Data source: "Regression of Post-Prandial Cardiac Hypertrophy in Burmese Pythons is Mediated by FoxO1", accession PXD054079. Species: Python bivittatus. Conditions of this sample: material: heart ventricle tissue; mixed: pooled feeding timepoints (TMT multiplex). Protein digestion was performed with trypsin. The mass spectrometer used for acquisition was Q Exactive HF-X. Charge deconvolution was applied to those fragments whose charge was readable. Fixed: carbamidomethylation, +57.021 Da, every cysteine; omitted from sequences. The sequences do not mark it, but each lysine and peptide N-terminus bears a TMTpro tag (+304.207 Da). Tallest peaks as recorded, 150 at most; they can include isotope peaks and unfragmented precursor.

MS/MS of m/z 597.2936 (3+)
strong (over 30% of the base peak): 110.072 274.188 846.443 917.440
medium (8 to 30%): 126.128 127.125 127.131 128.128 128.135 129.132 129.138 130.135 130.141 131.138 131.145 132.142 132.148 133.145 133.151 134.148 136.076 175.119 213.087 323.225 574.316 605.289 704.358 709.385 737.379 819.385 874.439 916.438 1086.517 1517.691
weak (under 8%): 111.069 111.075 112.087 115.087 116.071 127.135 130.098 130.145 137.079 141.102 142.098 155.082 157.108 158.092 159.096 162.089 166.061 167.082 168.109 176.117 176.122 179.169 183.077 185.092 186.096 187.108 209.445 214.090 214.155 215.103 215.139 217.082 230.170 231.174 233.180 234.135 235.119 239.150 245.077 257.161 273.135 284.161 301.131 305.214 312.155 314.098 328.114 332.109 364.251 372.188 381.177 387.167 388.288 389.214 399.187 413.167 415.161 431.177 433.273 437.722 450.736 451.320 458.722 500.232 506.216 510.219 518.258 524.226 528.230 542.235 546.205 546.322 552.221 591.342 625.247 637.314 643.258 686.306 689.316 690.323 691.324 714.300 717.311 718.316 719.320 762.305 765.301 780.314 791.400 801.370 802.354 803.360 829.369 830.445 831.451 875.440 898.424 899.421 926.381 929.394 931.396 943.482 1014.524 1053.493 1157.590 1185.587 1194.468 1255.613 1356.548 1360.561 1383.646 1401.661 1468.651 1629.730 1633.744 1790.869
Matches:
#1 Q[Ammonia-loss]ASYHPDVSEDVR 70%
Precursor neutral mass: 1788.859 Da
Peak identities:
mz,ion
110.07,immonium H
111.08,immonium H iso1
112.09,immonium R-NH3
126.13,reporter ion
127.13,reporter ion
127.13,reporter ion
127.14,reporter ion
128.13,reporter ion
128.14,reporter ion
129.13,reporter ion
129.14,reporter ion
130.14,reporter ion
130.14,reporter ion
130.15,reporter ion
131.14,reporter ion
131.15,reporter ion
132.14,reporter ion
132.15,reporter ion
133.15,reporter ion
133.15,reporter ion
134.15,reporter ion
136.08,immonium Y
137.08,immonium Y iso1
157.11,y1-H2O
158.09,y1-NH3
159.10,y1-NH3 iso1
175.12,y1
176.12,y1 iso1
185.09,PD-CO internal
186.10,PD-CO internal iso1
187.11,VS internal
213.09,PD internal
214.09,PD internal iso1
215.10,DV internal
217.08,SE internal
235.12,HP internal
245.08,ED internal
257.16,y2-NH3
273.14,YH-CO internal
274.19,y2
301.13,YH internal
305.21,whole tag
312.16,PDV internal
314.10,SED-H2O internal
332.11,SED internal
372.19,y3-NH3
389.21,y3
399.19,PDVS internal
431.18,DVSE internal
437.72,b5^2+
458.72,y8^2+
518.26,y4
528.23,PDVSE internal
546.32,a3
574.32,b3
605.29,y5
643.26,PDVSED internal
704.36,y6
709.39,a4
737.38,b4
801.37,y7-H2O
802.35,y7-NH3
819.39,y7
846.44,a5
874.44,b5
875.44,b5 iso1
898.42,y8-H2O
916.44,y8
1053.49,y9
1086.52,b7
1157.59,a8
1185.59,b8
1383.65,b10-H2O
1401.66,b10